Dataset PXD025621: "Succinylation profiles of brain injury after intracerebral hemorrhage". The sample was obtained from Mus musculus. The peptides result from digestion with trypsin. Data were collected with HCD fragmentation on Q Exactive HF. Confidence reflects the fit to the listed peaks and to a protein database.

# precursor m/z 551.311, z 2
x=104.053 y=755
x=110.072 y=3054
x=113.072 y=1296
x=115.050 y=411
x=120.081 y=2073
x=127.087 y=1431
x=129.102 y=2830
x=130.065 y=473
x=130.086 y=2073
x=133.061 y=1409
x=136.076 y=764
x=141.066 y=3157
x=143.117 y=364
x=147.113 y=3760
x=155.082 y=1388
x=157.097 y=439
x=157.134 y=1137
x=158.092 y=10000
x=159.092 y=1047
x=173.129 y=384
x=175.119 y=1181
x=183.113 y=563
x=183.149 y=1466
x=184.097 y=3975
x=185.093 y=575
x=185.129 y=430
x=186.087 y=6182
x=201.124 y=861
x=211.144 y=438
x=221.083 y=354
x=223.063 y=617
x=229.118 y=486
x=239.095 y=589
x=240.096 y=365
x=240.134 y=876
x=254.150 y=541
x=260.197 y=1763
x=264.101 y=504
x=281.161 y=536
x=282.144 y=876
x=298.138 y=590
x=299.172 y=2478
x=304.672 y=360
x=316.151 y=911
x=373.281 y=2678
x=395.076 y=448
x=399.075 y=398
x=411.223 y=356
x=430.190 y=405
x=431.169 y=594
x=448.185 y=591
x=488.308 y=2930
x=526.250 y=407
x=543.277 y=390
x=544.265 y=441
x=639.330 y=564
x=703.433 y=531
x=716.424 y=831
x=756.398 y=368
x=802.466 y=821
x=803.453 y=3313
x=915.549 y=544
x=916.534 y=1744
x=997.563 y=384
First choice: NAISVELK[+100.0160]K (highly likely, 90%)
Elemental formula: C48H84N12O17
Monoisotopic mass: 1100.6077 Da
Cleavages seen: 5 of 8
Observed mass: 1100.607 Da
Specificity: one end was not made by the enzyme
Order not shown by the fragments: N1-A2, V5-E6, L7-K8
Fragment matches: 129.10: y1-H2O, 130.09: y1-NH3, 147.11: y1, 157.13: internal AI-CO, 158.09: a2, 173.13: internal IS-CO, 183.11: internal IS-H2O, 185.13: internal AI, 186.09: b2, 201.12: internal IS, 229.12: internal VE, 281.16: b3-H2O, 282.14: b3-NH3, 298.14: internal SVE-H2O, 299.17: b3, 316.15: internal SVE, 488.31: y3, 716.42: y5, 803.45: y6, 916.53: y7